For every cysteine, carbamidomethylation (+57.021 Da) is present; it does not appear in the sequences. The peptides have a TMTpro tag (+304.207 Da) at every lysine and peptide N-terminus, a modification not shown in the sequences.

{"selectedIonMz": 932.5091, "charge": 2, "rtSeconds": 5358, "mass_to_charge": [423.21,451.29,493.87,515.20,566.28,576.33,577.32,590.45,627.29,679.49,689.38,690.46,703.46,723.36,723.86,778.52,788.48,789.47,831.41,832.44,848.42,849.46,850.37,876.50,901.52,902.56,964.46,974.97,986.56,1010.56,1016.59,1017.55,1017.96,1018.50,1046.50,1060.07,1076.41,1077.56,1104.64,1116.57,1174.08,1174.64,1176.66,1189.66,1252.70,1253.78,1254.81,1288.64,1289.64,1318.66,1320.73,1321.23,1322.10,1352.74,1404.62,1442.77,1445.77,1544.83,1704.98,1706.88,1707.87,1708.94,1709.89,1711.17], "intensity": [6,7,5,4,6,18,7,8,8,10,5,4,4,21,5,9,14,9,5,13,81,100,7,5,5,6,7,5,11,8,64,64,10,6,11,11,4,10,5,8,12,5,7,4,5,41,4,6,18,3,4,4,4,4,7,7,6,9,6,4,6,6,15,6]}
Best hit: GVDLVLDPVGGDTFR
Estimated probability: 0.90
Other contenders: none
Modifications: only the fixed ones; Formula: C77[13C]7H135N19[15N]2O26; Error: -1.4 ppm; Backbone bonds with an ion: 6 of 14; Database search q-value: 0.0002; Protein: Quinone oxidoreductase (KY5_4594c, A0A291QDC8); Protein positions: 205-219; Species: Streptomyces formicae
Peak annotations: {"423.21": "y3+", "848.42": "y8+", "1076.41": "y10+", "1288.64": "y12+", "576.33": "b3+", "689.38": "b4+", "788.48": "b5+", "901.52": "b6+", "1016.59": "b7+", "831.41": "y8-NH3+", "789.47": "b5+ 13C"}

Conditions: The biological material was derived from Streptomyces formicae. The sample: material: whole-cell biomass; medium: SFM agar; time: 5 days growth. Peptides were produced with trypsin as the protease. Fragmentation: CID; instrument: Orbitrap Eclipse. MS2 resolution: low (0.5 m/z tolerance).